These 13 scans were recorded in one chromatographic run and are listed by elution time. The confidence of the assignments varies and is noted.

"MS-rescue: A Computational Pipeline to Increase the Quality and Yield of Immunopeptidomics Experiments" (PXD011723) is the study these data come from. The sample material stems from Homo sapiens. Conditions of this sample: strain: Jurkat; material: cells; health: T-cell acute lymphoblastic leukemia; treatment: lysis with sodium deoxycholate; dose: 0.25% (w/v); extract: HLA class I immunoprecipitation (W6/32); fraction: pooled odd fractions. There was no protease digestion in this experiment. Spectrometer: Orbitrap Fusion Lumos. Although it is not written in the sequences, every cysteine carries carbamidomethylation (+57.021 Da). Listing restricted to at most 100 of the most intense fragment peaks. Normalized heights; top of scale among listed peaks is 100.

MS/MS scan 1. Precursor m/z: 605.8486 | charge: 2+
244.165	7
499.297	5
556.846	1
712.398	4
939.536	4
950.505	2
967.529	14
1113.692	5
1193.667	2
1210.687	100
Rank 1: RVKDPNSGLPK 60%
Fragment assignments:
244.165  y2
712.398  y7
499.297  b4
967.529  b9
950.505  b9-NH3
939.536  a9
1210.687  p

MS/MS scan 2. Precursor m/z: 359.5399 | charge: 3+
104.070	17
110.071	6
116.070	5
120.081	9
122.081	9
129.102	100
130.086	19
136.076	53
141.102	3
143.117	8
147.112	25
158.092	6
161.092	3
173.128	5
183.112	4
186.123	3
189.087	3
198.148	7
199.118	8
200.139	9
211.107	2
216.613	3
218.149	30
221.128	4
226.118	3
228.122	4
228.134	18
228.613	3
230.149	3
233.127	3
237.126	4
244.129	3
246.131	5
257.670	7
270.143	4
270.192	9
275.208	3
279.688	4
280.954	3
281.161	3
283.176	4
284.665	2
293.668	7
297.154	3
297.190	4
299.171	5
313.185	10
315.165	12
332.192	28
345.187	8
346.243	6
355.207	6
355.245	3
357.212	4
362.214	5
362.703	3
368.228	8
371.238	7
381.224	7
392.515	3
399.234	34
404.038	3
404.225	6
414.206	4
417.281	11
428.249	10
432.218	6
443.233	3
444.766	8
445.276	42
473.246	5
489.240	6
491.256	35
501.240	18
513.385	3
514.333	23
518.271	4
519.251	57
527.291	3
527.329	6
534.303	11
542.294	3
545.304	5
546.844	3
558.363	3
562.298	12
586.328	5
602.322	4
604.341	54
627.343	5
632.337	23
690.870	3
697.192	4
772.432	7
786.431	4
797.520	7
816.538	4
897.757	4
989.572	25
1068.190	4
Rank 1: STRSSILNAK 99%
Modified residues: none
Calculated mass: 1075.5986 Da
Intensity explained: 52%
Fragment assignments:
147.112  y1
218.149  y2
332.192  y3
445.276  y4
558.363  y5
444.766  y8²⁺
989.572  y9
189.087  b2
345.187  b3
432.218  b4
216.613  b4²⁺
519.251  b5
632.337  b6
129.102  y1-H2O
130.086  y1-NH3
200.139  y2-H2O
315.165  y3-NH3
428.249  y4-NH3
414.206  b4-H2O
501.240  b5-H2O
161.092  a2
404.225  a4
491.256  a5
604.341  a6
299.171  int. LNA

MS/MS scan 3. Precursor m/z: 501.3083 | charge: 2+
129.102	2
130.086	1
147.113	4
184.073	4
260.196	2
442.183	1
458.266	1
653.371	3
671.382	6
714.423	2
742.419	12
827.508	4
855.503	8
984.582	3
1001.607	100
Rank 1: RITATQALK 90%
Modified residues: none
Calculated mass: 1000.6029 Da
Intensity explained: 94%
Fragment assignments:
147.113  y1
260.196  y2
671.382  b6
742.419  b7
855.503  b8
129.102  y1-H2O
130.086  y1-NH3
653.371  b6-H2O
714.423  a7
827.508  a8
1001.607  p

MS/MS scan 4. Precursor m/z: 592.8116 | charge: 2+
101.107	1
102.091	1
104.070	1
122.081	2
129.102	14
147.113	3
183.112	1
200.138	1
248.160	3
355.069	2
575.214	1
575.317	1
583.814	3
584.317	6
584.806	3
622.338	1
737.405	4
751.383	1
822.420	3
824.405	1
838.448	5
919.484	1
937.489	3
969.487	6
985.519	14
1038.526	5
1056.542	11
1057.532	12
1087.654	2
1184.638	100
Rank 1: KSFAESSSLTK 90%
Modified residues: none
Calculated mass: 1183.6085 Da
Intensity explained: 15%
Fragment assignments:
147.113  y1
248.160  y2
622.338  y6
751.383  y7
822.420  y8
969.487  y9
129.102  y1-H2O
101.107  a1

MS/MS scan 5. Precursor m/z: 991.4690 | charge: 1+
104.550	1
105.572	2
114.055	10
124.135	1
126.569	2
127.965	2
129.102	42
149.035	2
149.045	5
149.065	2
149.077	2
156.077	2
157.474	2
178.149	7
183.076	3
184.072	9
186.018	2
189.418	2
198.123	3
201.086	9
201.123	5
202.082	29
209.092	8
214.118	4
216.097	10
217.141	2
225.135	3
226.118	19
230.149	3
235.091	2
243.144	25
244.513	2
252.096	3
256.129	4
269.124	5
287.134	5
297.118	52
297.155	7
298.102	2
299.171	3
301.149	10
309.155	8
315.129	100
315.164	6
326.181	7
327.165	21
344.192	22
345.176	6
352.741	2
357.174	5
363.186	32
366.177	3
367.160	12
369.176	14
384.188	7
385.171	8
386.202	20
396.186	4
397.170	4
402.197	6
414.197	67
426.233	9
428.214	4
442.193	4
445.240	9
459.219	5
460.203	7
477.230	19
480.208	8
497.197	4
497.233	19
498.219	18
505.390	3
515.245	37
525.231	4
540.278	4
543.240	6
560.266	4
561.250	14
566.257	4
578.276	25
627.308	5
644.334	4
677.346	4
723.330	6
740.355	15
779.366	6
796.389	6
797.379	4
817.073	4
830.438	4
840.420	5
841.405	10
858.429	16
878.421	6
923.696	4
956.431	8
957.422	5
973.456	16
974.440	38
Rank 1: [+42.0106]-ASNVTNKTD 99%
Modified residues: acetylation on the N-terminus
Calculated mass: 990.4618 Da
Intensity explained: 65%
Fragment assignments:
235.091  y2
363.186  y3
477.230  y4
578.276  y5
677.346  y6
878.421  y8
114.055  b1
201.086  b2
315.129  b3
414.197  b4
515.245  b5
858.429  b8
345.176  y3-H2O
459.219  y4-H2O
460.203  y4-NH3
560.266  y5-H2O
561.250  y5-NH3
396.186  b4-H2O
397.170  b4-NH3
497.233  b5-H2O
498.219  b5-NH3
740.355  b7-NH3
840.420  b8-H2O
841.405  b8-NH3
287.134  a3
386.202  a4
830.438  a8
973.456  p-H2O
974.440  p-NH3
184.072  int. SN-H2O
201.123  int. VT
202.082  int. SN
214.118  int. NV
216.097  int. TN
230.149  int. KT
243.144  int. NK
297.155  int. NVT-H2O
301.149  int. SNV
315.164  int. NVT
326.181  int. TNK-H2O
344.192  int. TNK
402.197  int. SNVT
445.240  int. TNKT

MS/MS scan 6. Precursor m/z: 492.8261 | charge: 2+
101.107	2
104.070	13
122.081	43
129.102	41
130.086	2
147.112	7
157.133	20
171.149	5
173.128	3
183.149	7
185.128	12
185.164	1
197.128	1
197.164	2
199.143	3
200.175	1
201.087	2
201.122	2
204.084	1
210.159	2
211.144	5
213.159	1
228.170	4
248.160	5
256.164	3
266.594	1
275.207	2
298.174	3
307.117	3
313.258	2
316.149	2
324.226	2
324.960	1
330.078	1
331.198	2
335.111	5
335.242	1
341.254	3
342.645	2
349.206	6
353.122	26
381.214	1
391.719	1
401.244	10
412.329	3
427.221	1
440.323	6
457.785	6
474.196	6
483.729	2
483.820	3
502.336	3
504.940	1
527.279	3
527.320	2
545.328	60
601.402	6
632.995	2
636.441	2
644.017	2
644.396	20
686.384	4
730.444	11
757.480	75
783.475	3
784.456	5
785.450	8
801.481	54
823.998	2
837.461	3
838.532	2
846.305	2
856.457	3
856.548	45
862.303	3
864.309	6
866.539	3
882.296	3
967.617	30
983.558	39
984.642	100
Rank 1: KVLVPVTTK 99%
Modified residues: none
Calculated mass: 983.6379 Da
Intensity explained: 51%
Fragment assignments:
147.112  y1
248.160  y2
349.206  y3
545.328  y5
644.396  y6
757.480  y7
856.548  y8
228.170  b2
341.254  b3
440.323  b4
636.441  b6
838.532  b8
129.102  y1-H2O
130.086  y1-NH3
331.198  y3-H2O
527.320  y5-H2O
210.159  b2-H2O
211.144  b2-NH3
324.226  b3-NH3
101.107  a1
200.175  a2
313.258  a3
412.329  a4
483.820  p-H2O²⁺
984.642  p
298.174  int. PVT
Likely interfering peptide: ALAEVNLKK, 2+, precursor 493.31. Ions: b2 185.128, b3 256.164, y2 275.207, y4 502.336, y5 601.402, y6 730.444, y7 801.481

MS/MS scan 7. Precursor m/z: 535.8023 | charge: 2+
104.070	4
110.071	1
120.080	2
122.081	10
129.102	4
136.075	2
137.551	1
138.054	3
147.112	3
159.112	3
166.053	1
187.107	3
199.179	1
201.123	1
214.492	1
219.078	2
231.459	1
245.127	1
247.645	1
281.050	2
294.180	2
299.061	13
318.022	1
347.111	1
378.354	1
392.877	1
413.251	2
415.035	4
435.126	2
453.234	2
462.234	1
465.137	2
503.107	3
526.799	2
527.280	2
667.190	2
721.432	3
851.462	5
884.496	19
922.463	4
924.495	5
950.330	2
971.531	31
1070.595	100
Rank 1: VSYGRLTFK 99%
Modified residues: none
Calculated mass: 1069.5920 Da
Intensity explained: 69%
Fragment assignments:
147.112  y1
294.180  y2
721.432  y6
884.496  y7
971.531  y8
187.107  b2
924.495  b8
129.102  y1-H2O
159.112  a2
526.799  p-H2O²⁺
1070.595  p
120.080  imm. F
136.075  imm. Y

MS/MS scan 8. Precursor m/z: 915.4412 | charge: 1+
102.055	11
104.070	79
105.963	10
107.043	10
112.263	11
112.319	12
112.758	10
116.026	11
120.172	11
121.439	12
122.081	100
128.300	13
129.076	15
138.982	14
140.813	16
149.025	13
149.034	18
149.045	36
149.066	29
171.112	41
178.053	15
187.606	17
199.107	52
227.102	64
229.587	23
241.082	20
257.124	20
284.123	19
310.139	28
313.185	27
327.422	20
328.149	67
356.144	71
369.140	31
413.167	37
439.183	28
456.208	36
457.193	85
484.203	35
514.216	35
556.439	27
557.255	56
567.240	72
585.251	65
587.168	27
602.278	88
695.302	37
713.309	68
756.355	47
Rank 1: TPEEGAQAL 99%
Modified residues: none
Calculated mass: 914.4345 Da
Intensity explained: 48%
Fragment assignments:
199.107  b2
328.149  b3
457.193  b4
514.216  b5
585.251  b6
713.309  b7
313.185  y3-H2O
439.183  b4-H2O
567.240  b6-H2O
695.302  b7-H2O
171.112  a2
557.255  a6
257.124  int. GAQ
356.144  int. PEE
413.167  int. PEEG
484.203  int. PEEGA
102.055  imm. E

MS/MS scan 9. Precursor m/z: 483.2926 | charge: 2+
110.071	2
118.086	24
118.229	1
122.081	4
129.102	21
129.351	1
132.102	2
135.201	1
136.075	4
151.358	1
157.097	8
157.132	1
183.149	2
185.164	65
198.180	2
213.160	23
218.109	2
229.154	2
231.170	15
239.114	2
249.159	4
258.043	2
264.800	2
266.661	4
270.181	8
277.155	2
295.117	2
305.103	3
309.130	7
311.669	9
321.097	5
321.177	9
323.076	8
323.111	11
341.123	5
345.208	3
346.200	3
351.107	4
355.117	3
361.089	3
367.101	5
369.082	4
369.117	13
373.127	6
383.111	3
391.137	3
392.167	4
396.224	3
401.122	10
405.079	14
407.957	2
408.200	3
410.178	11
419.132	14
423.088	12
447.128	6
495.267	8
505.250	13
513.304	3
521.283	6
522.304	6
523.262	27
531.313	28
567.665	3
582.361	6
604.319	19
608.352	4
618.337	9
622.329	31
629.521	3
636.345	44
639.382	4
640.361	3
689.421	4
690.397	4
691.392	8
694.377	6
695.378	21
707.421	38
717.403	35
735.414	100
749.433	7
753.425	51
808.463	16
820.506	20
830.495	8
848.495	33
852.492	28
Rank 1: IVNGHTLLV 99%
Modified residues: none
Calculated mass: 964.5706 Da
Intensity explained: 55%
Fragment assignments:
118.086  y1
231.170  y2
582.361  y5
639.382  y6
753.425  y7
852.492  y8
213.160  b2
521.283  b5
622.329  b6
311.669  b6²⁺
735.414  b7
848.495  b8
604.319  b6-H2O
717.403  b7-H2O
830.495  b8-H2O
185.164  a2
707.421  a7
820.506  a8
239.114  int. HT
309.130  int. NGH
408.200  int. VNGH
410.178  int. NGHT
110.071  imm. H
Likely interfering peptide: GVLYPLSSK, 2+, precursor 482.28. Ions: b2 157.097, b3 270.181, y3 321.177, y5 531.313, y6 694.377

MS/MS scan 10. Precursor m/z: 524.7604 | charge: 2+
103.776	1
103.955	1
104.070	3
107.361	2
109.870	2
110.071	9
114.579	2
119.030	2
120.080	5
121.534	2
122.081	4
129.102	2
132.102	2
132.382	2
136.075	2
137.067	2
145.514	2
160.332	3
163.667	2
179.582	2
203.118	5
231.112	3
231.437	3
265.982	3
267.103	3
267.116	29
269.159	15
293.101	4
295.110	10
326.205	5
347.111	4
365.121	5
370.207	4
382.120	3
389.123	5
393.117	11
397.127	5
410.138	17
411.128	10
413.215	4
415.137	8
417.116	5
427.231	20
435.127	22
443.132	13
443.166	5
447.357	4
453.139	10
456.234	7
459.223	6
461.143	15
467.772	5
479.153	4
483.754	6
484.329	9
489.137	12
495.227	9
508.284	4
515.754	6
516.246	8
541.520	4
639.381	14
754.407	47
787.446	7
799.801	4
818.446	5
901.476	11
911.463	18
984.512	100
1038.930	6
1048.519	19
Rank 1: M[+15.9949]FDIVGTHL 99%
Modified residues: oxidation on M1
Calculated mass: 1047.5059 Da
Intensity explained: 34%
Fragment assignments:
132.102  y1
269.159  y2
370.207  y3
427.231  y4
639.381  y6
754.407  y7
901.476  y8
295.110  b2
410.138  b3
508.284  y5-H2O
231.112  b2-CH4SO
459.223  b4-CH4SO
267.116  a2
515.754  p-H2O²⁺
516.246  p-NH3²⁺
110.071  imm. H
120.080  imm. F

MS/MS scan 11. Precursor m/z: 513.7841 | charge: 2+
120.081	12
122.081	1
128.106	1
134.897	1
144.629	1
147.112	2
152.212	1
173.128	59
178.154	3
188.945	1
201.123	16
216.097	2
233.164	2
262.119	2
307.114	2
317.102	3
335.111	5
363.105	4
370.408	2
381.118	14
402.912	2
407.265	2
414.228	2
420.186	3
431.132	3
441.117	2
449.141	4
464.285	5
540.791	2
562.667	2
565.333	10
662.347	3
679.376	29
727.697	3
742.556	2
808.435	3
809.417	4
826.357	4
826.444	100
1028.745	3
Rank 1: SLFNTGFLK 99%
Modified residues: none
Calculated mass: 1025.5546 Da
Intensity explained: 79%
Fragment assignments:
147.112  y1
407.265  y3
464.285  y4
565.333  y5
679.376  y6
826.444  y7
201.123  b2
662.347  y6-NH3
808.435  y7-H2O
809.417  y7-NH3
173.128  a2
216.097  int. NT
262.119  int. FN
420.186  int. FNTG
120.081  imm. F

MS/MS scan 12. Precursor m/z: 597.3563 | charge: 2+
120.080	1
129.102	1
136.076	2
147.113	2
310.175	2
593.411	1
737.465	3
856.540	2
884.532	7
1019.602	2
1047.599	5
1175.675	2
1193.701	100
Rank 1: RLPLISGFYK 90%
Modified residues: none
Calculated mass: 1192.6968 Da
Intensity explained: 98%
Fragment assignments:
147.113  y1
310.175  y2
593.411  b5
737.465  b7
884.532  b8
1047.599  b9
129.102  y1-H2O
856.540  a8
1019.602  a9
1193.701  p
120.080  imm. F
136.076  imm. Y

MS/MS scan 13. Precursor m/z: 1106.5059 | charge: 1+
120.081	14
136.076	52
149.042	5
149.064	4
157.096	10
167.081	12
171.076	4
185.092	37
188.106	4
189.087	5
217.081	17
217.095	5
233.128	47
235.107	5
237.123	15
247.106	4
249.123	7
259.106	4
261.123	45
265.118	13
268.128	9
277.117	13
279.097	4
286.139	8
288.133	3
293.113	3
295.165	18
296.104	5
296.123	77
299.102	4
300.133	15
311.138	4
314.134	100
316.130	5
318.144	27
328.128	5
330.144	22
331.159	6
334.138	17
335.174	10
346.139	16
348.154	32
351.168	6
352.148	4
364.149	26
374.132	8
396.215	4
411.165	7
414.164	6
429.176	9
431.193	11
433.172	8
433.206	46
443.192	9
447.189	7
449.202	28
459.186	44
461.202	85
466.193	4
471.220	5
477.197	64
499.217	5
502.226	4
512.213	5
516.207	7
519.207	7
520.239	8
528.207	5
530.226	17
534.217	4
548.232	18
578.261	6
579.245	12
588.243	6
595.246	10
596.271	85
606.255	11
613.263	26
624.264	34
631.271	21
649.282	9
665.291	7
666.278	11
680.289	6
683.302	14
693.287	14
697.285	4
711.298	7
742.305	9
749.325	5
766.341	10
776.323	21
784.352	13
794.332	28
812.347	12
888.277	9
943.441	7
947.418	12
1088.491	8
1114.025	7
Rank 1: YPSEFSTYL 99%
Modified residues: none
Calculated mass: 1105.4968 Da
Intensity explained: 59%
Fragment assignments:
295.165  y2
396.215  y3
943.441  y8
261.123  b2
348.154  b3
477.197  b4
624.264  b5
711.298  b6
812.347  b7
459.186  b4-H2O
606.255  b5-H2O
693.287  b6-H2O
794.332  b7-H2O
233.128  a2
449.202  a4
596.271  a5
683.302  a6
784.352  a7
1088.491  p-H2O
296.123  int. PSE-H2O
314.134  int. PSE
334.138  int. STY-H2O
346.139  int. SEF-H2O
352.148  int. STY
364.149  int. SEF
461.202  int. PSEF
499.217  int. FSTY
548.232  int. PSEFS
649.282  int. PSEFST
120.081  imm. F
136.076  imm. Y